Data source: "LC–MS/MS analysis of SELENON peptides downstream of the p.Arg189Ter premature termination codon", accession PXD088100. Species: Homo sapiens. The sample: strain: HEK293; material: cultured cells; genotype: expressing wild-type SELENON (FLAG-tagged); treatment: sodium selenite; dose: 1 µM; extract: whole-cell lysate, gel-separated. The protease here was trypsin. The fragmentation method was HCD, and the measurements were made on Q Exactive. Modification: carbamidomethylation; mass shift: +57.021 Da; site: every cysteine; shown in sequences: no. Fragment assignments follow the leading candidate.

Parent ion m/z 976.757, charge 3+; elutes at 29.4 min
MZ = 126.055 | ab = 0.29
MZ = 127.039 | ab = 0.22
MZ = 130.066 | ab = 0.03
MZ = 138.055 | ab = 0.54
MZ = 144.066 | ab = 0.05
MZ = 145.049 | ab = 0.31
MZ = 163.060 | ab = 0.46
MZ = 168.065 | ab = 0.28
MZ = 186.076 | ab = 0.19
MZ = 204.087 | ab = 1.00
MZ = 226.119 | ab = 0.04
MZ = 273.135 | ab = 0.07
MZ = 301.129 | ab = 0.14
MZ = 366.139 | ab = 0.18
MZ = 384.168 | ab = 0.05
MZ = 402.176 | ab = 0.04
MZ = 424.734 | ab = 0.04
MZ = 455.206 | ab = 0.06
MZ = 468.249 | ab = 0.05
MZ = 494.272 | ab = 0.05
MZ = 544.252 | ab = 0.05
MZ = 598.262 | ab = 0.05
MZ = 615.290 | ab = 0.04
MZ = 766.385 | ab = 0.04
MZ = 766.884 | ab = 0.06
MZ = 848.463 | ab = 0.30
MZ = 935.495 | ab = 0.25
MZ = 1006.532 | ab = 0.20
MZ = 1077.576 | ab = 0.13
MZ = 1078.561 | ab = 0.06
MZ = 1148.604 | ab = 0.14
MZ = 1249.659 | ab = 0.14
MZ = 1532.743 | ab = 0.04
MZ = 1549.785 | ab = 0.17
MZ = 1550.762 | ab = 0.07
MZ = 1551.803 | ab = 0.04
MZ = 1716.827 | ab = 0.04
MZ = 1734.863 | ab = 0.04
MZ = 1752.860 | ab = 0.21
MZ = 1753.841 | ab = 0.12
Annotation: y4 494.272; y8 848.463; y8 2+ 424.734; y9 935.495; y9 2+ 468.249; y10 1006.532; y11 1077.576; y12 1148.604; y13 1249.659; b2 301.129; b3 402.176; b5 544.252; b6 615.290; b3-H2O 384.168; b4-H2O 455.206; b6-NH3 598.262; a2 273.135; ox HexNAc fragment 138.055; ox HexNAc fragment 144.066; ox HexNAc-2H2O 168.065; ox HexNAc-H2O 186.076; ox HexNAc 204.087; ox HexHexNAc 366.139; Y0 1549.785; Y1 1752.860
Top candidate: N[Glycan:HexNAc2Hex6]WTAAASPSAVFATR
Posterior probability: 0.90
Mods: an N-glycan of composition HexNAc2Hex6 on N1
Monoisotopic mass: 2927.2442 Da
Share of listed intensity explained: 70%
From protein: Selenoprotein N (SELENON, Q9NZV5)
Residues: 190-204
Organism: Homo sapiens
Observed mass: 2927.249 Da